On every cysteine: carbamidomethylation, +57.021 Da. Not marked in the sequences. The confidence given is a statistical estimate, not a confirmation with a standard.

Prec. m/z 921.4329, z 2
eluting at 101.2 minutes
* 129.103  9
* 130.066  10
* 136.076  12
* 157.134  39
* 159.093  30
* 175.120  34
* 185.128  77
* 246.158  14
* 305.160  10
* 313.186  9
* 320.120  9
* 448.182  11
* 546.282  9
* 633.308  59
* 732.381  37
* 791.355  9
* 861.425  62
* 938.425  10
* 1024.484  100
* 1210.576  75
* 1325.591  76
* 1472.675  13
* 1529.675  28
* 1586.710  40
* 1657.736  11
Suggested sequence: LAAGGFDWYEVSNWAR (high, 99%)
Modifications: none
Calculated mass: 1840.8533 Da
Matched intensity: 91%
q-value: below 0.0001
Precursor neutral mass: 1840.851 Da
Residues whose order the peaks leave open: L1-A2, N13-W14
Fragment assignments: {"immonium Y": 136.08, "a2": 157.13, "immonium W": 159.09, "y1": 175.12, "b2": 185.13, "y2": 246.16, "b4": 313.19, "y4": 546.28, "y5": 633.31, "y6": 732.38, "y7": 861.43, "y8": 1024.48, "y9": 1210.58, "y10": 1325.59, "y11": 1472.68, "y12": 1529.68, "y13": 1586.71, "y14": 1657.74}

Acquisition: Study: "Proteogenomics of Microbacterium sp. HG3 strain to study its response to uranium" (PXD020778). Taxon: Microbacterium sp. Experimental condition: strain: HG3. Protease for the digest: trypsin. Instrument of acquisition: Q Exactive HF.